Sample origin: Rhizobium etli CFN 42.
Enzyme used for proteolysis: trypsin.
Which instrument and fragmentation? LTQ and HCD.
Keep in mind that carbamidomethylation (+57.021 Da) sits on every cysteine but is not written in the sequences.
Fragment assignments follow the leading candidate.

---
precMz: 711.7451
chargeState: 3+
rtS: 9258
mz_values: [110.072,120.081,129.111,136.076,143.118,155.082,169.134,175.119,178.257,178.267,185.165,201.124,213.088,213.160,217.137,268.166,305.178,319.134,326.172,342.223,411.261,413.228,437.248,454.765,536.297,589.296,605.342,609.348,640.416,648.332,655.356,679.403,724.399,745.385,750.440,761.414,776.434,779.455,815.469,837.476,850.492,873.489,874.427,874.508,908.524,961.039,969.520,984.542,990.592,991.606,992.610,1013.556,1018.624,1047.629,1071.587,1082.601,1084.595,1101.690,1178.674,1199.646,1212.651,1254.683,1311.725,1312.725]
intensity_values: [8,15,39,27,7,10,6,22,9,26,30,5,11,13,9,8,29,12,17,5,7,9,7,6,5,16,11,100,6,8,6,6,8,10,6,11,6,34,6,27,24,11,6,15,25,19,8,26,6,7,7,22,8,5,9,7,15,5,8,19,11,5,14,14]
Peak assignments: 175.119 y1 +R, 413.228 y3 +TH, 609.348 y5 +PV, 305.178 y5 2+, 779.455 y7 +GI, 850.492 y8 +A, 1013.556 y9 +Y, 1084.595 y10 +A, 1311.725 y13 +GGL, 961.039 y20 2+, 213.160 b2 +IV, 185.165 a2, 155.082 int PG, 201.124 int VT, 268.166 int PGI, 411.261 int IPVT, 110.072 H immonium, 136.076 Y immonium, 1312.725 y13 iso1
Peptide: IVPGITAGIGGLAYAGIPVTHR [90%]
Molecular formula: C98H161N27O26 | Mass error: +1.3 ppm | Bonds covered: 9 of 21 | Source protein: uroporphyrinogen-III C-methyltransferase (cobA, Q2K7C5) | Protein's organism: Rhizobium etli | Neutral mass: 2132.213 Da | Order not fixed by the main ion series: I1-V2, P3-I9, G10-L12, G16-I17, P18-V19, T20-H21